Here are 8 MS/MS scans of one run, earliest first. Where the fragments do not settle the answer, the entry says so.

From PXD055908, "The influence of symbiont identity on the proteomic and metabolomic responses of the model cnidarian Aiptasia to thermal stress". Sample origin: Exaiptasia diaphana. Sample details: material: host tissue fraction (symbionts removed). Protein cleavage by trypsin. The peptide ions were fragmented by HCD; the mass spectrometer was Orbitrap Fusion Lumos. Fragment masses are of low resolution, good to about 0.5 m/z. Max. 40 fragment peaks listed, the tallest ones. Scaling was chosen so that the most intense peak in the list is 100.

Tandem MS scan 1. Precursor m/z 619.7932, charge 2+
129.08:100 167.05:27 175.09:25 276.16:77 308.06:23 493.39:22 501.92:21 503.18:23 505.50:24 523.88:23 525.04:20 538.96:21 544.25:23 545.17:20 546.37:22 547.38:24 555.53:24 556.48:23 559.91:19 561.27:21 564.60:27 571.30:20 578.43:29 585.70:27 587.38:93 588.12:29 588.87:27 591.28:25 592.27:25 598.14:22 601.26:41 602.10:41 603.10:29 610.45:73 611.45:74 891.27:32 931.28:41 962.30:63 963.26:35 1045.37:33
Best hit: KM[+15.9949]AELEEDTR at M+1 (99%)
Fragment ions:
y1: 175.09
y7: 891.27
y8: 962.30
y9 2+: 555.53
y4-NH3: 503.18
y9-H2O 2+: 546.37
b5-H2O: 571.30
b9-H2O: 1045.37
y2 or b2: 276.16
p-H2O 2+: 610.45
y8 isotope: 963.26

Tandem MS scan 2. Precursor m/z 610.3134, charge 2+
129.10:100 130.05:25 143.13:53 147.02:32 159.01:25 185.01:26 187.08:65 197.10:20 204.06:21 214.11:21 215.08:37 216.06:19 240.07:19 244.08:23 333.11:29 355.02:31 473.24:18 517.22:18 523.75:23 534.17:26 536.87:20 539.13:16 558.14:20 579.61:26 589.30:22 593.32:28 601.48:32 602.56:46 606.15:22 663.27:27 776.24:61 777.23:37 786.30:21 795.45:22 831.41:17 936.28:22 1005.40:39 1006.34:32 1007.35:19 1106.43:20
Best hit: LTTQLENSE[+57.0215]K (75%); else other (25%)
Fragment ions:
y1: 147.02
y2: 333.11
y4: 534.17
y5: 663.27
y6: 776.24
y8: 1005.40
y9: 1106.43
b2: 215.08
y1-H2O: 129.10
y4-NH3: 517.22
b2-H2O: 197.10
a2: 187.08
p-H2O 2+: 601.48
y6 isotope: 777.23

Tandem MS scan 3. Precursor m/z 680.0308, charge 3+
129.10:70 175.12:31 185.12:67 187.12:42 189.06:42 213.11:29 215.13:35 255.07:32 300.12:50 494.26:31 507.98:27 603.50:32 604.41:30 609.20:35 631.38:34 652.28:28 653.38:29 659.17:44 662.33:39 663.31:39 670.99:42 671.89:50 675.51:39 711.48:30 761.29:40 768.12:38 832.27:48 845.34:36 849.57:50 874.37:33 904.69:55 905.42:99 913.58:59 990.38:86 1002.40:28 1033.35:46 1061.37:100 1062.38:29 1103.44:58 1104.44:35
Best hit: VIQYLAH[+57.0215]VSGGLSHKDEK (15%); else VIQYLAHVSGGLSH[+57.0215]KDEK (10%); else other (75%)
Fragment ions for the first candidate:
y13 2+: 711.48
y14 2+: 768.12
y15 2+: 849.57
b2: 213.11
y1-H2O: 129.10
a2: 185.12
y8 or y16 2+: 913.58

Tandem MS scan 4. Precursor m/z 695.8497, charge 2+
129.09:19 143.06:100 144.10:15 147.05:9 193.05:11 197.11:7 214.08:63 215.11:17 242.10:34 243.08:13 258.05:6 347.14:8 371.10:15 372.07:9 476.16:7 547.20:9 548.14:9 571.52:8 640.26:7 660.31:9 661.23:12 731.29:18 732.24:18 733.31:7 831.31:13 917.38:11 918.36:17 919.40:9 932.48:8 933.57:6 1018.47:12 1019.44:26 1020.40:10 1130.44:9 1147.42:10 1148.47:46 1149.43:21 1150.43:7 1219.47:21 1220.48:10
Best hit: [+57.0215]-QDDLSSSIMLPK (25%); else EIEWETENVIK at M+1 (15%); else QDDLSSSIM[+57.0215]LPK (5%); else other (55%)
Fragment ions for the first candidate:
y1: 147.05
b10: 1147.42
y1-H2O: 129.09
b10-NH3: 1130.44

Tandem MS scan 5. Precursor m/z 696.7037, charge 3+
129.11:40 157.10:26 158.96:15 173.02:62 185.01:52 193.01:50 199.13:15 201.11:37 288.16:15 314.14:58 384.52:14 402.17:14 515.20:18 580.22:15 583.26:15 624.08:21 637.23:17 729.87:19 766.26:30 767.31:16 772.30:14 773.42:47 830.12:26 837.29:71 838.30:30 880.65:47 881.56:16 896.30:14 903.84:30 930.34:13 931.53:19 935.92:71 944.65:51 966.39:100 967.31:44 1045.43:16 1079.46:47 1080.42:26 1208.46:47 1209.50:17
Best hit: TVQTISAVDKDSAAE[+57.0215]LGGLR (70%); else other (30%)
Fragment ions:
y2: 288.16
y4: 402.17
y5: 515.20
y7: 772.30
y9: 930.34
y10: 1045.43
y14 2+: 729.87
y15 2+: 773.42
y16 2+: 830.12
y17 2+: 880.65
y18 2+: 944.65
b2: 201.11
b11 2+: 580.22
y1-H2O: 157.10
a2 or y3 2+: 173.02

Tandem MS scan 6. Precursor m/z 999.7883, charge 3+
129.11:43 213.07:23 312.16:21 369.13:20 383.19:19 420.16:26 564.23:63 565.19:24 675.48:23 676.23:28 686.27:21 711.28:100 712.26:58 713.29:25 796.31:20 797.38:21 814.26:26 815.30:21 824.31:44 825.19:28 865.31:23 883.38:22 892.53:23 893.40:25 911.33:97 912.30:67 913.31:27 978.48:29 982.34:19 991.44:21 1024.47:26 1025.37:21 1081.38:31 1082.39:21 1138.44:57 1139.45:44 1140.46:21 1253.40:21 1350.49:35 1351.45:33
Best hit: TPIASTDGASENSGEDNPDGGLSIFGSGSTR at M+1 (98%)
Fragment ions:
y4: 420.16
y6: 564.23
y7: 711.28
y8: 824.31
y9: 911.33
y10: 1024.47
y11: 1081.38
y12: 1138.44
y13: 1253.40
y14: 1350.49
y14 2+: 676.23
b3: 312.16
b4: 383.19
b7: 686.27
b9: 814.26
y9-H2O: 893.40
b9-H2O: 796.31
y18 2+ or b10-H2O: 883.38
y6 isotope: 565.19
y7 isotope: 712.26
y8 isotope: 825.19
y9 isotope: 912.30
y10 isotope: 1025.37
y11 isotope: 1082.39
y12 isotope: 1139.45
y14 isotope: 1351.45

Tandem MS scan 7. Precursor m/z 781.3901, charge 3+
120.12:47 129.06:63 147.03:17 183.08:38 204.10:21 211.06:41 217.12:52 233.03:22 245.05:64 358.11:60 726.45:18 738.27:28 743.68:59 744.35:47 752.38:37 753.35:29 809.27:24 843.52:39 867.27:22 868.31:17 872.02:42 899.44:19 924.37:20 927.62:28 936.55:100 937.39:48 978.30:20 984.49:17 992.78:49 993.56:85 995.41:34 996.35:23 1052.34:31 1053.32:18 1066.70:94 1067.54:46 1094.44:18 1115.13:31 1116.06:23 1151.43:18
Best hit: LPFIEYQGD[+57.0215]KVQDANFC[+57.0215]IK (50%); else LPFIEYQGDK[+57.0215]VQDANFC[+57.0215]IK (10%); else LPFIE[+57.0215]YQGDKVQDANFC[+57.0215]IK (5%); else LPFIEYQGDKVQD[+57.0215]ANFC[+57.0215]IK (5%); else other (30%)
Fragment ions for the first candidate:
y1: 147.03
y6: 752.38
y7: 867.27
y8: 995.41
y9: 1094.44
y12 2+: 726.45
y14 2+: 872.02
y15 2+: 936.55
y16 2+: 992.78
y17 2+: 1066.70
y18 2+: 1115.13
y18 3+: 743.68
b2: 211.06
b3: 358.11
b12 2+: 738.27
y1-H2O: 129.06
y8-NH3: 978.30
y15-H2O 2+: 927.62
a2: 183.08
immonium F: 120.12
y8 isotope: 996.35

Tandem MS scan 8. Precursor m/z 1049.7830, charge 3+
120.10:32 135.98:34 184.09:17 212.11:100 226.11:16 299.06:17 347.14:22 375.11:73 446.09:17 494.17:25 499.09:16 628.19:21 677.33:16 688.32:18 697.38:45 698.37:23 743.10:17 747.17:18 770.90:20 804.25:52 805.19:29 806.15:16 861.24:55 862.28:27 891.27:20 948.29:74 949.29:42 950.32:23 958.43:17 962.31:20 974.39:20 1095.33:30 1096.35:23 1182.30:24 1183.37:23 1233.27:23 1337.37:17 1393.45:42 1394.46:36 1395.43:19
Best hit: DGPQTFDSQEGAPNYFPNSFSGPC[+57.0215]D[+57.0215]DLK (30%); else DGPQTFDSQEGAPNYFPNSFSGPC[+57.0215]DD[+57.0215]LK (10%); else other (60%)
Fragment ions for the first candidate:
y3: 375.11
y6: 804.25
y7: 861.24
y8: 948.29
y9: 1095.33
y10: 1182.30
y12: 1393.45
y12 2+: 697.38
y13 2+: 770.90
b5: 499.09
b12: 1233.27
b6-H2O: 628.19
b7-H2O: 743.10
b18-H2O 2+: 974.39
immonium F: 120.10
immonium Y: 135.98
y6 isotope: 805.19
y7 isotope: 862.28
y8 isotope: 949.29
y9 isotope: 1096.35
y12 isotope: 1394.46